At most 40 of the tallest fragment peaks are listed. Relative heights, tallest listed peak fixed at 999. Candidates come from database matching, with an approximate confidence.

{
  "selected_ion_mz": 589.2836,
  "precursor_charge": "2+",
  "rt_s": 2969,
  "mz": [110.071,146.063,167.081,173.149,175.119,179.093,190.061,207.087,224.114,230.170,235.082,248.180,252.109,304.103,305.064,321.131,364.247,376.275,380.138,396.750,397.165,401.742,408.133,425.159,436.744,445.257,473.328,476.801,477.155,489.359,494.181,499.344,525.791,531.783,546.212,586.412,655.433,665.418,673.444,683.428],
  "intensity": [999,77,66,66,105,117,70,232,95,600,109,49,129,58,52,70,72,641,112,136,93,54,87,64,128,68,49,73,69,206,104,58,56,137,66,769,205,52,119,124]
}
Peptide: [+42.0106]-MNHS[+79.9663]PLK[+229.1629] - very strong
Mods: acetylation on the N-terminus, phosphorylation on S4 and a TMT 6/10/11-plex tag on K7
Share of listed intensity explained: 66%
Cleavages seen: 4 of 6
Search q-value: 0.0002
Observed mass: 1176.553 Da
Order not fixed by the main ion series: M1-H3
Marked peaks:
immonium H	110.071
a1	146.063
NH-CO internal	224.114
intact tag	230.170
NH internal	252.109
HS[+79.9663] internal	305.064
y1	376.275
y5-H3PO4^2	396.750
a3	397.165
b3-NH3	408.133
b3	425.159
y2	489.359
b4-H3PO4	494.181
y3	586.412
y4-H3PO4	655.433

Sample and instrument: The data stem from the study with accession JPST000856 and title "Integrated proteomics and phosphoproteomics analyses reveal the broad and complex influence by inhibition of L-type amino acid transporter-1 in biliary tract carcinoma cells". Derived from Homo sapiens. The sample: strain: HuCCT1; material: biliary tract cancer cells; extract: IMAC phosphopeptide enrichment. Protein digestion was performed with trypsin. What were the spectra measured on? Q Exactive.